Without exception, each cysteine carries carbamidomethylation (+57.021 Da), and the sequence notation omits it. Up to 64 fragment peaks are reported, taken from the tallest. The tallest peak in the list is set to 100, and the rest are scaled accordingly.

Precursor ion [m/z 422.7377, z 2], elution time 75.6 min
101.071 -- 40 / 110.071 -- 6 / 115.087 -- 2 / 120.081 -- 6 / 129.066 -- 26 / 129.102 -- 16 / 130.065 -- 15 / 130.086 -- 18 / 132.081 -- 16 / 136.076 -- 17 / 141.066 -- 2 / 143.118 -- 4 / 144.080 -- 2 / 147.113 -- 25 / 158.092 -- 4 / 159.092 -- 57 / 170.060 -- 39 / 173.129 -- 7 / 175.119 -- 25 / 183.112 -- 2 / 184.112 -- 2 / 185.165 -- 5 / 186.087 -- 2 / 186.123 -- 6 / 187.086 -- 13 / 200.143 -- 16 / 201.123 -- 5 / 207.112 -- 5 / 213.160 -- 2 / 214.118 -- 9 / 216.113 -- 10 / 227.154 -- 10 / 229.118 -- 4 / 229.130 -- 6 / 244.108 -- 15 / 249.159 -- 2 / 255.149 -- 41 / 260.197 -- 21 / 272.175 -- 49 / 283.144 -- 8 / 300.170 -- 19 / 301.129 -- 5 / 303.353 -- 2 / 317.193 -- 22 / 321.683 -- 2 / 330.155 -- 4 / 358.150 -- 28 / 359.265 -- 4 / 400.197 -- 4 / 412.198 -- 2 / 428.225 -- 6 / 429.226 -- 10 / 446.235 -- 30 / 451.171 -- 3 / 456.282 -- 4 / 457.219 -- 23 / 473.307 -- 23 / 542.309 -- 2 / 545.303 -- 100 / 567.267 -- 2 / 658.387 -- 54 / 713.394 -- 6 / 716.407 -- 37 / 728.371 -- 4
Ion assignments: nothing assigned
Match: unidentified
Neutral mass: 843.461 Da

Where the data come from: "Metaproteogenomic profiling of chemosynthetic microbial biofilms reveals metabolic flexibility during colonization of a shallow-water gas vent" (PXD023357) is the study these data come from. The sample: organism: microbial mat metagenome (Epsilon- and Gammaproteobacteria); material: filamentous microbial biofilm; setting: shallow-water marine gas vent, about 3 m depth; extract: total protein, Laemmli buffer and urea, in-gel trypsin digest; method: label-free nanoLC-MS/MS, C18, Q Exactive HF, data-dependent acquisition. For digestion, trypsin was used.